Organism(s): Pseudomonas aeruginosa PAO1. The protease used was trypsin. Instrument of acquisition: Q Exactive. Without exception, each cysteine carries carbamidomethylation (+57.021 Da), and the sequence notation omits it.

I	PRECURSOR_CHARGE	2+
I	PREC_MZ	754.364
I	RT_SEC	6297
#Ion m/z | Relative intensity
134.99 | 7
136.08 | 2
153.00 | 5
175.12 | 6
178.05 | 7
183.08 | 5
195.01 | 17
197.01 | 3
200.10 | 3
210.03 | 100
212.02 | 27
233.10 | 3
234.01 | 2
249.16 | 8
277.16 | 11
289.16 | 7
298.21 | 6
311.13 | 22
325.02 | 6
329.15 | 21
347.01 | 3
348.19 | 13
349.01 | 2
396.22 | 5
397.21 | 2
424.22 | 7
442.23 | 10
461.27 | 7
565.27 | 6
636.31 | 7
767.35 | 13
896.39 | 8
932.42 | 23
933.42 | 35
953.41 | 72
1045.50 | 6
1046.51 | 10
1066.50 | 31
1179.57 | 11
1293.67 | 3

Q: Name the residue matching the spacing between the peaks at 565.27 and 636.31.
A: The gap equals 71.04 and corresponds to alanine (A), which has a residue mass of 71.04.

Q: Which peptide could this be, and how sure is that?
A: EAQLLGEMAFEGGR (confidence 0.99)

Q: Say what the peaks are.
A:
ion	m/z
y1	175.12
y3	289.16
y5	565.27
y6	636.31
y7	767.35
y8	896.39
y9	953.41
y10	1066.50
y11	1179.57
b3	329.15
b4	442.23
b2-H2O	183.08
b3-H2O	311.13
b4-H2O	424.22
int(AQ)	200.10